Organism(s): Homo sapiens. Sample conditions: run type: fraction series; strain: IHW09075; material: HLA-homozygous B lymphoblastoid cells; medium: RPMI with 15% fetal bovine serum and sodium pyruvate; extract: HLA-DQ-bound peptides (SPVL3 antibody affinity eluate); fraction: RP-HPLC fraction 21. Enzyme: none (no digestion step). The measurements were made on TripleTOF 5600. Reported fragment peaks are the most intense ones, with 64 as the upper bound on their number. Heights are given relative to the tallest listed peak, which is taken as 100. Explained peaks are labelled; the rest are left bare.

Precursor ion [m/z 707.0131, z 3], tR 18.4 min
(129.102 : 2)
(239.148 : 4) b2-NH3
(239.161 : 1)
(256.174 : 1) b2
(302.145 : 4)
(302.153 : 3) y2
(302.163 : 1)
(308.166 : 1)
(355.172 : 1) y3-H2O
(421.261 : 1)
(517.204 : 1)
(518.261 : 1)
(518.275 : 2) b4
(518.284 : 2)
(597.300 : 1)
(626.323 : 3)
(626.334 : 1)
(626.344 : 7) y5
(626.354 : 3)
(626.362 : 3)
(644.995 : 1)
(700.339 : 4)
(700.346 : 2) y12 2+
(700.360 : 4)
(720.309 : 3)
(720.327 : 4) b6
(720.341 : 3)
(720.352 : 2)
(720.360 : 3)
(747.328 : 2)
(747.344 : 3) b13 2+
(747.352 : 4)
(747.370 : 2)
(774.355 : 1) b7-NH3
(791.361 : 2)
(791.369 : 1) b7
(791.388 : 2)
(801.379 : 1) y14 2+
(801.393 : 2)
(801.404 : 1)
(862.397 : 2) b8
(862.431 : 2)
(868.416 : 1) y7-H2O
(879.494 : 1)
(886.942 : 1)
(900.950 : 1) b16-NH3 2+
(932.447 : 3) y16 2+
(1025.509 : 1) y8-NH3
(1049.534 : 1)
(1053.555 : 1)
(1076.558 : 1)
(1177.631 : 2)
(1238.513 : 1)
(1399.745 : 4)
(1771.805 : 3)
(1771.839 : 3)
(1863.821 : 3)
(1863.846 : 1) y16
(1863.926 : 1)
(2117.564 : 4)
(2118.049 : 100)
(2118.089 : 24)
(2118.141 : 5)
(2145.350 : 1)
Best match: VRFDSDAASQRMEPRAPW (confidence 0.90)
PTMs: none
Mass error: +5.2 ppm
Intensity explained: 16%
Protein match: HLA class I histocompatibility antigen, A alpha chain (HLA-A, P04439)
Position in protein: 58-75
Precursor neutral mass: 2118.017 Da
Order not shown by the fragments: V1-R2, F3-D4, S5-D6, S9-E13, P14-A16, P17-W18